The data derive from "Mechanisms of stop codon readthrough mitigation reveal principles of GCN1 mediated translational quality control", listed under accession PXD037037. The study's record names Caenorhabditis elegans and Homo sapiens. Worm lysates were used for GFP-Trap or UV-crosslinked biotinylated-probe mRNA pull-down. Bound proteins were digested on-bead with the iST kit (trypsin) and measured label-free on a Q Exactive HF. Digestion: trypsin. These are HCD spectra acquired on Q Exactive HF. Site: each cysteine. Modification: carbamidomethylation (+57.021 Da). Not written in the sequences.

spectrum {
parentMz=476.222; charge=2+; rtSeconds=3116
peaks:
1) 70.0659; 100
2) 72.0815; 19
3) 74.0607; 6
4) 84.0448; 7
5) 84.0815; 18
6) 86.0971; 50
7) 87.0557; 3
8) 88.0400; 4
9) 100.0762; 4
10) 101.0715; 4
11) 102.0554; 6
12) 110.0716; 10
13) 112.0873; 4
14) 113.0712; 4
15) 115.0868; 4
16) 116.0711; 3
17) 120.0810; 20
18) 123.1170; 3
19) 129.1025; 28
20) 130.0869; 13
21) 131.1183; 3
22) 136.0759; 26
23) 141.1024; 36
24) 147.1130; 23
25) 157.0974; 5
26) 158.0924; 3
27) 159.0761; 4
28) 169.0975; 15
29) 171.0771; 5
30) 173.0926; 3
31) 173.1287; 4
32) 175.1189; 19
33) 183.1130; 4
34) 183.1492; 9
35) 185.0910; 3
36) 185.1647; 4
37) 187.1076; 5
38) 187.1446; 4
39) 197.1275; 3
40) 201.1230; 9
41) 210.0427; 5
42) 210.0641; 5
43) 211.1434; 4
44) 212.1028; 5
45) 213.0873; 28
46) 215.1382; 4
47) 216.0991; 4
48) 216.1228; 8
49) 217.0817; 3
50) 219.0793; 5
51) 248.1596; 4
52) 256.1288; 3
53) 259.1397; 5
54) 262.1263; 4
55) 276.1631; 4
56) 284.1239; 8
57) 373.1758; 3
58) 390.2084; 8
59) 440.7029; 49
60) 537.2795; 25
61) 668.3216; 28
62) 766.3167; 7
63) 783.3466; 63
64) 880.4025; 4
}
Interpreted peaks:
* 70.0659 = imm. P
* 74.0607 = imm. T
* 87.0557 = imm. N
* 112.0873 = imm. R-NH3
* 120.0810 = imm. F
* 141.1024 = a2
* 158.0924 = y1-NH3
* 169.0975 = b2
* 175.1189 = y1
* 185.0910 = int(PN[Deamidated]-CO)
* 213.0873 = int(PN[Deamidated])
* 216.0991 = int(NT)
* 256.1288 = a3
* 259.1397 = y2-NH3
* 276.1631 = y2
* 284.1239 = b3
* 390.2084 = y3
* 440.7029 = y7++
* 537.2795 = y4
* 668.3216 = y5
* 766.3167 = y6-NH3
* 783.3466 = y6
* 880.4025 = y7
Peptide call: APN[Deamidated]MFNTR
Conf.: near certain, 99%
Modifications: deamidation on N3; Backbone bonds with an ion: 7 of 7; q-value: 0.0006; Protein match: Small ribosomal subunit protein eS1 (rps-3A, P48154); Position in protein: 33-40; Observed mass: 950.429 Da; Residues whose order the peaks leave open: none